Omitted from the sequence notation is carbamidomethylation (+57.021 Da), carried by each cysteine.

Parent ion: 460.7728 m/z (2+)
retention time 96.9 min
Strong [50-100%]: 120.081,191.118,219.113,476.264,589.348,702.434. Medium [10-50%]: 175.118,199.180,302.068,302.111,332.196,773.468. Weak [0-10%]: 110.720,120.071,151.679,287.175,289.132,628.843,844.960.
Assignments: 175.118 (y1+) | 476.264 (y4+) | 589.348 (y5+) | 702.434 (y6+) | 773.468 (y7+) | 219.113 (b2+) | 332.196 (b3+) | 289.132 (y2-NH3+) | 191.118 (a2+) | 120.081 (imm. F)
Leading candidate: FALIGLMR 99%
Mods: none | Chemical formula: C43H73N11O9S | Mass error: -0.3 ppm | Explained intensity: 86% | Bonds covered: 5 of 7 | Order not shown by the fragments: G5-M7

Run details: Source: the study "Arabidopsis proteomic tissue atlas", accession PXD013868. Sample species: Arabidopsis thaliana. Recorded for this sample: strain: Columbia-0; genotype: wild type. The proteins underwent trypsin digestion. Peptides were fragmented with HCD and the spectra were recorded on Q Exactive HF.